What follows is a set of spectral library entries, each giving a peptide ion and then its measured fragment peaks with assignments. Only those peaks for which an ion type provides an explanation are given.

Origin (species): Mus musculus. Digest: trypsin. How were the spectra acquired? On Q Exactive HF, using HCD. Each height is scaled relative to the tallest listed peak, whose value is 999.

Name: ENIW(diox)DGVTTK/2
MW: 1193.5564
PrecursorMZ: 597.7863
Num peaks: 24
102.055 417 a1
129.102 868 y1-H2O
130.087 477 y1-NH3
147.113 999 y1
157.097 151 GV internal
173.129 122 VT-CO internal
185.093 118 TT-H2O internal
201.124 133 VT internal
203.103 178 TT internal
216.099 154 a2
226.082 435 b2-H2O
230.150 123 y2-H2O
244.093 539 b2
248.160 435 y2
258.144 144 GVT internal
331.197 136 y3-H2O
339.167 199 b3-H2O
349.208 639 y3
476.243 115 y8^2+
505.297 691 y5
620.324 776 y6
821.371 272 y7-NH3
838.388 705 y7
951.469 318 y8
Confidence: 90%

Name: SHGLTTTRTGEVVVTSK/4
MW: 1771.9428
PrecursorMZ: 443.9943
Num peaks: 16
102.055 225 E immonium
110.072 913 H immonium
129.102 842 y1-H2O
130.086 473 y1-NH3
147.113 706 y1
159.092 150 y3-H2O^2+
225.098 896 b2
234.145 467 y2
282.119 221 b3
335.193 533 y3
373.209 267 GLTT internal
434.263 697 y4
533.326 211 y5
562.282 397 b11-H2O^2+
571.283 999 b11^2+
620.817 465 b12^2+
Confidence: 99%

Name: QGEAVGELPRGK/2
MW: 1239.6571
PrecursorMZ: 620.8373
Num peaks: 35
101.071 50 a1
102.055 35 E immonium
129.102 51 y1-H2O
147.113 40 y1
168.077 52 b2-H2O
169.061 43 b2-NH3
186.088 86 b2
201.087 43 EA internal
258.110 42 GEA internal
297.120 53 b3-H2O
298.103 203 b3-NH3
315.130 152 b3
357.178 27 GEAV internal
368.157 107 b4-H2O
369.140 345 b4-NH3
378.722 41 y7^2+
386.167 108 b4
428.257 47 y8^2+
457.291 194 y4
463.778 27 y9^2+
467.227 42 b5-H2O
468.208 68 b5-NH3
485.233 24 b5
525.232 35 b6-NH3
528.297 19 y10^2+
547.787 67 b11^2+
570.373 198 y5
611.831 659 precursor-H2O^2+
699.415 95 y6
739.409 25 y7-NH3
756.436 999 y7
855.505 237 y8
926.541 213 y9
1055.580 81 y10
1112.606 56 y11
Confidence: 99%